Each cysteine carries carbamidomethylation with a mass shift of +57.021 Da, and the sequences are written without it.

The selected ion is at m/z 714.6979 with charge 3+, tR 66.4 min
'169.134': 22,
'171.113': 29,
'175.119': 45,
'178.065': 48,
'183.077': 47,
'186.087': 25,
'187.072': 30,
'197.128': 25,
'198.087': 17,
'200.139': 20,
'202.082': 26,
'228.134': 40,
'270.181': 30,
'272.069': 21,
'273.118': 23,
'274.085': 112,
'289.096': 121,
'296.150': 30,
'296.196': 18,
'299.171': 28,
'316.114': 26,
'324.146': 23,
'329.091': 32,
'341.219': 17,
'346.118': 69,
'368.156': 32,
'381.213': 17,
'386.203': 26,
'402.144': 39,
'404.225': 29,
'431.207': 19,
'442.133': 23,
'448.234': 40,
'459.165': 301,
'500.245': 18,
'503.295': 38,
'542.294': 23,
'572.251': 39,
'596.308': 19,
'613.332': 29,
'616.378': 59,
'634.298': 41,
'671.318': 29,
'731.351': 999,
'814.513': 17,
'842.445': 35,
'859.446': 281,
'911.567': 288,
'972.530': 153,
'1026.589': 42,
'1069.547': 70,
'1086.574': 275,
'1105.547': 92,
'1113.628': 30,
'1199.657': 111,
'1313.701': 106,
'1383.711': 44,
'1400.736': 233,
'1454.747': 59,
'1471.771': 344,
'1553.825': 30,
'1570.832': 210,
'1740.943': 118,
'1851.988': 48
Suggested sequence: [+42.0106]-ACQGLVASNLNLKPGECLR - near certain, 99%
Mods: acetylation on the N-terminus | Elemental formula: C89H152N28O29S2 | Calculated mass: 2141.0721 Da | Mass error: -0.1 ppm | Cleavages seen: 15 of 18 | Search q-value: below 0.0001 | Neutral mass: 2141.072 Da | Stretches of unproven order: A1-C2, G15-E16, C17-L18
Peaks accounted for: int GL at 171.113; y1+ at 175.119; int QG at 186.087; int GE at 187.072; int NL-CO at 200.139; int SN at 202.082; int NL at 228.134; int GLV at 270.181; int ASN at 273.118; b2+ at 274.085; int CQ at 289.096; int QGL at 299.171; int LNL at 341.219; int CQG at 346.118; int ASNL at 386.203; b3+ at 402.144; y3-NH3+ at 431.207; y3+ at 448.234; b4+ at 459.165; b5+ at 572.251; y5+ at 634.298; b6+ at 671.318; y6+ at 731.351; y7+ at 859.446; y8+ at 972.530; y9-NH3+ at 1069.547; y9+ at 1086.574; y10+ at 1199.657; y11+ at 1313.701; y12-NH3+ at 1383.711; y12+ at 1400.736; y13-NH3+ at 1454.747; y13+ at 1471.771; y14+ at 1570.832; y16+ at 1740.943; y17-NH3+ at 1851.988

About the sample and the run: The biological material was derived from Ovis aries. Digestion protease: trypsin. Acquired on Q Exactive.